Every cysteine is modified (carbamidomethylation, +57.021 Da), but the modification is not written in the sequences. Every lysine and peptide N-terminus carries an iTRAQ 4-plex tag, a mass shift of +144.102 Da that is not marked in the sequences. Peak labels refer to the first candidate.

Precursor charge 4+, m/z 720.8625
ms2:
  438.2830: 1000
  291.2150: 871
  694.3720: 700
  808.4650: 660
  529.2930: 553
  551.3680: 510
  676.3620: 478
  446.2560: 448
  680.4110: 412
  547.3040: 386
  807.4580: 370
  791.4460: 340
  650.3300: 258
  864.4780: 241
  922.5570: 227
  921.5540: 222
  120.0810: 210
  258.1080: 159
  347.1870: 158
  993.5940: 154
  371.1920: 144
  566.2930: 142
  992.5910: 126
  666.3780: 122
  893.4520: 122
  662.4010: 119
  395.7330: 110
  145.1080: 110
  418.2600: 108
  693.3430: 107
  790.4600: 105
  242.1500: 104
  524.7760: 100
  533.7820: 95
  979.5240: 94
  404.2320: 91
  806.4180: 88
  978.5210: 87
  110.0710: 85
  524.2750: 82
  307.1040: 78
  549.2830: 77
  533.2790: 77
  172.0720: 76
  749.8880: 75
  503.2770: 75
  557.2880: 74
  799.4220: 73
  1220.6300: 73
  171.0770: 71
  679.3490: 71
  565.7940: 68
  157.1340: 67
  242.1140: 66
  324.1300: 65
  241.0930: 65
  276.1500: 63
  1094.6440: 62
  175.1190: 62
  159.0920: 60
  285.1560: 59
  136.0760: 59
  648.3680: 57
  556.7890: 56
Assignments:
| m/z | ion |
|---|---|
| 650.3300 | y5 |
| 893.4520 | y8 |
| 145.1080 | cleaved tag |
| 693.3430 | b11 2+ |
| 806.4180 | y7 |
| 110.0710 | immonium H |
| 549.2830 | y4 |
| 749.8880 | b12 2+ |
| 799.4220 | b13 2+ |
| 175.1190 | y1 |
| 136.0760 | immonium Y |
Top hit: LT[+27.9949]TPTYGDLNHLVSATMSGVTTCLR
Conf.: long shot
Close rivals: LTT[+27.9949]PTYGDLNHLVSATMSGVTTCLR - long shot; LTTPT[+27.9949]YGDLNHLVSATMSGVTTCLR - long shot
Observed mass: 2879.421 Da

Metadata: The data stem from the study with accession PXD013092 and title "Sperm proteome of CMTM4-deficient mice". Sample: Mus musculus. Conditions of this sample: material: sperm; itraq mix: Cmtm4 knockout and wild type. Proteins were proteolysed with trypsin. The instrument was Q Exactive.